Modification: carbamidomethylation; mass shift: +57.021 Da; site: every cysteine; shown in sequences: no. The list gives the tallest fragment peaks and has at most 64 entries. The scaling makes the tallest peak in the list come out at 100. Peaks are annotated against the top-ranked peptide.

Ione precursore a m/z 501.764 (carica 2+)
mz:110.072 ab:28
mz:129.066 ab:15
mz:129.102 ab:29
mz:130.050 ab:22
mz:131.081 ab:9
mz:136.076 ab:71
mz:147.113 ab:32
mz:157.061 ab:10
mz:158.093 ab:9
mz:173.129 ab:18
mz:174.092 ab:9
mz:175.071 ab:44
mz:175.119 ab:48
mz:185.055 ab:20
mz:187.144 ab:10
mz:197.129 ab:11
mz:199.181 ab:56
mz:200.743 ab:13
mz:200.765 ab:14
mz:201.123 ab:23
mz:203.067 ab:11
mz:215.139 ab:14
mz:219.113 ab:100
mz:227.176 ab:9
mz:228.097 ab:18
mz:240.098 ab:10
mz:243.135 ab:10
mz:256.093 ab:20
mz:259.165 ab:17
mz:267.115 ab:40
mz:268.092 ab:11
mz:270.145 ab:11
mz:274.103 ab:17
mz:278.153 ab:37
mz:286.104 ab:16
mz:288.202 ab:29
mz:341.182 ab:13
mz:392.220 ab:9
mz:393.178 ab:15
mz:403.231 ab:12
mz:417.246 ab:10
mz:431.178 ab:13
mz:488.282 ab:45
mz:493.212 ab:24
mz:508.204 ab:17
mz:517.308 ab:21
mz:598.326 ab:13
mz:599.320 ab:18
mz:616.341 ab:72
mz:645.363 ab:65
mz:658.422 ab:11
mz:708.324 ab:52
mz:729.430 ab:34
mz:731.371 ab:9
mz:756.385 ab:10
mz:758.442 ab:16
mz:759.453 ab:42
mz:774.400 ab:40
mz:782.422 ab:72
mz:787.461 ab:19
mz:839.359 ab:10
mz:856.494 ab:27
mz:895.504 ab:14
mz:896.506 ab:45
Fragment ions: y1-NH3 158.093, y1 175.119, b3-H2O 256.093, b3 274.103, y2 288.202, y3 417.246, y4 488.282, y5-H2O 598.326, y5-NH3 599.320, y5 616.341, y6 729.430
Top hit: DGTLQAELR
Chance of being right: 0.99
Modified residues: none | Calculated monoisotopic mass: 1001.5142 Da | Matched intensity: 20% | Cleavages seen: 6 of 8 | Protein match: Alpha-actinin, sarcomeric (LOC725782, A0A7M7MQ39) | Protein positions: 644-652 | Protein's organism: Apis mellifera
Looks chimeric with: YMTVDDMK, 2+, precursor 501.72. Ions: y1 147.113, y2 278.153, y3 393.178, y4 508.204, y6 708.324, y7 839.359

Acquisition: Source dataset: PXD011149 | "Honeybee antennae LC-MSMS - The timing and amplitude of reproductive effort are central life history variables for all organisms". The sample comes from Apis mellifera. The study asks why honey bees selected for royal jelly production raise far more queens, focusing on sensory differences in nurse bees. Antennal proteomes of nurse bees from unselected Italian bees and royal jelly bees (3 colonies each) were compared by label-free quantification. Enzyme used for proteolysis: trypsin. Instrument = Q Exactive.